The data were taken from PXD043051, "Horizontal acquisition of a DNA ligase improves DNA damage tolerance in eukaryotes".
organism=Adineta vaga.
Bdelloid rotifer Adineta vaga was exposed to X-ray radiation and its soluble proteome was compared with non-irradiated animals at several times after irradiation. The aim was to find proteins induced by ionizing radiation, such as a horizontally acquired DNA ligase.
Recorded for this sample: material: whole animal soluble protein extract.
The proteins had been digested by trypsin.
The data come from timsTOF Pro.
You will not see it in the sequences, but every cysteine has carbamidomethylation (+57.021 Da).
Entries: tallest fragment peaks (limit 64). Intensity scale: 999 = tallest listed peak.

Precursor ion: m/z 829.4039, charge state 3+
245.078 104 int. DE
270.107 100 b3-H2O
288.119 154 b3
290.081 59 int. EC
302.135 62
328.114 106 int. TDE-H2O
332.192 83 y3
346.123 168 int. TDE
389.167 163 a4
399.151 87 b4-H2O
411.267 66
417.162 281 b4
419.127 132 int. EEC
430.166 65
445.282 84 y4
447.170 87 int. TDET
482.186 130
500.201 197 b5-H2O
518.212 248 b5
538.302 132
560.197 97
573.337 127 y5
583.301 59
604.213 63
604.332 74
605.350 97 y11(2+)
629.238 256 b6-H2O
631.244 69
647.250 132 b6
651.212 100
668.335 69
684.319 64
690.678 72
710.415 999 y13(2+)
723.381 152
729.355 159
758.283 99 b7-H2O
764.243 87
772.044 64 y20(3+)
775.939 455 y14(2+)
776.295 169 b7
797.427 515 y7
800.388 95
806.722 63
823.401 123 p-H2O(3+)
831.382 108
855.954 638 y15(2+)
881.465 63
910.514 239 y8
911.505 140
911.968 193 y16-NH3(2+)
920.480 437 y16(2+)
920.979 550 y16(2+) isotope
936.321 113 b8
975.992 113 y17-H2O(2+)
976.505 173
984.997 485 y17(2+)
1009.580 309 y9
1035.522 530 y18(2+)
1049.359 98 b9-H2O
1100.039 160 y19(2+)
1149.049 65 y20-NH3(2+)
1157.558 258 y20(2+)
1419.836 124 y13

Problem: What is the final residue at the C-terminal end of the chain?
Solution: That is lysine (K).

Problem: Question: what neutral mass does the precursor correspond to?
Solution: 2485.190 Da, obtained as 3 × (m/z − 1.00728).

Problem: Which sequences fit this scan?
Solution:
  ATDETEECMPLTVVLSHQLNAK (very strong, 99%)